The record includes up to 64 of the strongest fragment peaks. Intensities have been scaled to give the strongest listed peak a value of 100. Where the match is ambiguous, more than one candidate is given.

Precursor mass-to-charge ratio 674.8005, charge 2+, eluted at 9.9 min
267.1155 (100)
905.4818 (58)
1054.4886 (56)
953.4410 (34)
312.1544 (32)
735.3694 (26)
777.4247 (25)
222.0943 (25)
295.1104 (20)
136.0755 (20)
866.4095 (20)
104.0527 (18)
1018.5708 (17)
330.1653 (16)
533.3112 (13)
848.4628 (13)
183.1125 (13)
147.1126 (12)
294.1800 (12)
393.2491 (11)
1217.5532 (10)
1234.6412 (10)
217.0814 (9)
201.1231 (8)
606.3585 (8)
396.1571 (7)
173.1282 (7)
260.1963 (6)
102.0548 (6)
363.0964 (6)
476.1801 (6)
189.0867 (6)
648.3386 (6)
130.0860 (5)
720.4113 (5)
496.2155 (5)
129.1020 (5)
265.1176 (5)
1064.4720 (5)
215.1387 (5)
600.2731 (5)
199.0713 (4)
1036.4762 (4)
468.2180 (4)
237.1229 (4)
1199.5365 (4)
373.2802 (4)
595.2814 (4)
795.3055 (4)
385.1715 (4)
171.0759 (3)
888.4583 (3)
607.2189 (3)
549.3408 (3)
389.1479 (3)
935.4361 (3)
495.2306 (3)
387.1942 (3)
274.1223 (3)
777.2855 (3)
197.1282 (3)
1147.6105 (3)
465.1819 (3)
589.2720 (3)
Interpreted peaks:
  104.0527 immonium M
  129.1020 y(1)-H2O
  130.0860 y(1)-NH3
  136.0755 immonium Y
  147.1126 y(1)
  171.0759 internal-TS-H2O
  189.0867 internal-TS
  237.1229 internal-YT-CO
  260.1963 y(2)
  265.1176 internal-YT
  267.1155 a(2)
  274.1223 internal-C[Carbamidomethyl]L
  295.1104 b(2)
  363.0964 internal-SDC[Carbamidomethyl]
  373.2802 y(3)
  389.1479 internal-DC[Carbamidomethyl]L
  396.1571 b(3)
  465.1819 b(4)-H2O
  468.2180 y(8)-H2O^2
  476.1801 internal-SDC[Carbamidomethyl]L
  533.3112 y(4)
  600.2731 y(10)-H2O^2
  648.3386 y(5)
  735.3694 y(6)
  866.4095 y(7)
  935.4361 y(8)-H2O
  953.4410 y(8)
  1036.4762 y(9)-H2O
  1054.4886 y(9)
  1199.5365 y(10)-H2O
  1217.5532 y(10)
Proposed sequence: MYTSMSDC[Carbamidomethyl]LIK
P(correct): 0.99
PTMs: carbamidomethylation on C8
Theoretical neutral mass: 1347.5873 Da
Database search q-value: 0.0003
Likely interfering peptide: ISELGAGNGGVVFK (2+, m/z 674.37): b(2) 201.1231, y(2) 294.1800, b(3) 330.1653, y(3) 393.2491, y(5) 549.3408, y(6) 606.3585, y(8) 777.4247, y(9) 848.4628, y(10) 905.4818, y(11) 1018.5708, y(12) 1147.6105, y(13) 1234.6412

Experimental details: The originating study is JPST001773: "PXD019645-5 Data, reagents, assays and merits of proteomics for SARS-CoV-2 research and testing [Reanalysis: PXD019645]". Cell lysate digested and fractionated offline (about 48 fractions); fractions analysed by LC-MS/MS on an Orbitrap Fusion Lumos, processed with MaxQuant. Protease used: trypsin. Instrument: Orbitrap Fusion Lumos.